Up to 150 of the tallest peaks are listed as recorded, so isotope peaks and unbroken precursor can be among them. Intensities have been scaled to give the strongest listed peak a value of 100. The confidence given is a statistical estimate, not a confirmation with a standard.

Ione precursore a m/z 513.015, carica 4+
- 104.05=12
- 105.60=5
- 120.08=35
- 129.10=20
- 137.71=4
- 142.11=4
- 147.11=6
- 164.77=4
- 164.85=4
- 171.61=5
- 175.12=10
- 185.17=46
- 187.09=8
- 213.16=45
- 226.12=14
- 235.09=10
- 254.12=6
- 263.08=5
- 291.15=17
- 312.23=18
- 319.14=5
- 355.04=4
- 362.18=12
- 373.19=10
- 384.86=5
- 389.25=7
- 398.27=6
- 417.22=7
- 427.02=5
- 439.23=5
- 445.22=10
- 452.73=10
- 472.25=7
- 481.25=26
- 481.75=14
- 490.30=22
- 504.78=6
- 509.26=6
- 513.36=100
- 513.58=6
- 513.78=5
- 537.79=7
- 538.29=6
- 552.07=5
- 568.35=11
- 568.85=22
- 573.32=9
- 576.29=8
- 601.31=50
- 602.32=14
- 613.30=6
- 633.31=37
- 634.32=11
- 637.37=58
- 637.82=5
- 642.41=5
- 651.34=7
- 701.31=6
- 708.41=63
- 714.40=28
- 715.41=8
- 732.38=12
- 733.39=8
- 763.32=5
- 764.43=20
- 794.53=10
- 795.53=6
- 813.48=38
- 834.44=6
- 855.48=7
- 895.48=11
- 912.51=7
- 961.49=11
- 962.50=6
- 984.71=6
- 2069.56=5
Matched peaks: 175.12 -> y1; 439.23 -> y3; 576.29 -> y4; 633.31 -> y5; 732.38 -> y6; 417.22 -> y7^2; 452.73 -> y8^2; 961.49 -> y9; 481.25 -> y9^2; 537.79 -> y10^2; 573.32 -> y11^2; 637.82 -> y12^2; 213.16 -> b2; 472.25 -> y9-18^2; 185.17 -> a2; 104.05 -> imm M; 481.75 -> y9^2 M+1; 538.29 -> y10^2 M+1; 634.32 -> y5 M+1; 733.39 -> y6 M+1; 962.50 -> y9 M+1
Call: VLKEMC(+71.04)EALGATVGHYTR (prob. 0.99)
Elemental formula: C88H145N25O27S2; Monoisotopic mass: 2048.0183 Da; Explained intensity: 28%; Bond coverage: 12 of 17; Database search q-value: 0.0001

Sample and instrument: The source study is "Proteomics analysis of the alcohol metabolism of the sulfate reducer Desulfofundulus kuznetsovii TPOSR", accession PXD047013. The sample derives from Desulfofundulus sp. TPOSR. Sample conditions: strain: TPOSR (DSM 110707); genome: GCF_011393055.1; material: cells; treatment: lactate (20 mM) as electron donor; time: mid-exponential phase. Protein digestion was performed with trypsin. Instrument used: Orbitrap Exploris 480. Fragmentation used: HCD.